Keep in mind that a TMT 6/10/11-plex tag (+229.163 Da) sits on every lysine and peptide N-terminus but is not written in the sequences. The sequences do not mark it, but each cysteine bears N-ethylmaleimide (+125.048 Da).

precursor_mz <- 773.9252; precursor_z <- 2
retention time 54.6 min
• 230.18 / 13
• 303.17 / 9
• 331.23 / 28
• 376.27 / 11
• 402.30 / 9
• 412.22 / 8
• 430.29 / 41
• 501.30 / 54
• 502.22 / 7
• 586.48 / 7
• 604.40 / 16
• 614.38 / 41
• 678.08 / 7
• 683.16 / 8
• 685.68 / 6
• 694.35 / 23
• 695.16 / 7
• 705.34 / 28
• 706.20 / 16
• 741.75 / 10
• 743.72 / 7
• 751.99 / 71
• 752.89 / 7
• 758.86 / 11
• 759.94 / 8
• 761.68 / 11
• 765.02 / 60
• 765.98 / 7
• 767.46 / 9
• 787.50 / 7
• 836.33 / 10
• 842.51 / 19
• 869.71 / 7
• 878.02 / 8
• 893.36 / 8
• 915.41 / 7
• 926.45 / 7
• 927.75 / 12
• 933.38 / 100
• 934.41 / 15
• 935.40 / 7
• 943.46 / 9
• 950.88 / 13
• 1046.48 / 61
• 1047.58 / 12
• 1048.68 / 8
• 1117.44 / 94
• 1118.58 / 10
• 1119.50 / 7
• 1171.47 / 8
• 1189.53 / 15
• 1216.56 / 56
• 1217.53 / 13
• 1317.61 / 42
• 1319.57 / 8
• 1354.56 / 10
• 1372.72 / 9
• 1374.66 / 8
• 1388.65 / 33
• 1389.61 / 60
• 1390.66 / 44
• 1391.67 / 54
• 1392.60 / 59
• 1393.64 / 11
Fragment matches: [(303.17, "a1"), (331.23, "b1"), (376.27, "y1"), (402.30, "a2"), (412.22, "b2-H2O"), (430.29, "b2"), (501.30, "b3"), (502.22, "b3 isotope"), (604.40, "y2"), (614.38, "b4"), (705.34, "y3"), (706.20, "y3 isotope"), (765.02, "parent-H2O++"), (842.51, "b5"), (915.41, "y4-H2O"), (926.45, "b6-NH3"), (933.38, "y4"), (934.41, "y4 isotope"), (943.46, "b6"), (1046.48, "y5"), (1047.58, "y5 isotope"), (1117.44, "y6"), (1118.58, "y6 isotope"), (1171.47, "b7"), (1216.56, "y7"), (1217.53, "y7 isotope")]
Assignment: TVALCTCK
Estimated confidence: 0.99
Not ruled out: nothing close
PTMs: only the fixed ones; Precursor mass error: +3.7 ppm; Bonds covered: 7 of 7; Protein's organism: Mus musculus

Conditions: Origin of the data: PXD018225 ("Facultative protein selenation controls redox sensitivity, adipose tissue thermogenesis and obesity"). Source organism: Mus musculus. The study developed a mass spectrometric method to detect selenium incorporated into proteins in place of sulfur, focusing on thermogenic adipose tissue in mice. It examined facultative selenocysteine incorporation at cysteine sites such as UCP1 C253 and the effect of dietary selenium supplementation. Enzymatic digestion was performed using trypsin. Instrument used: LTQ Orbitrap Velos. Fragmentation used: CID. Fragment tolerance: 0.5 m/z.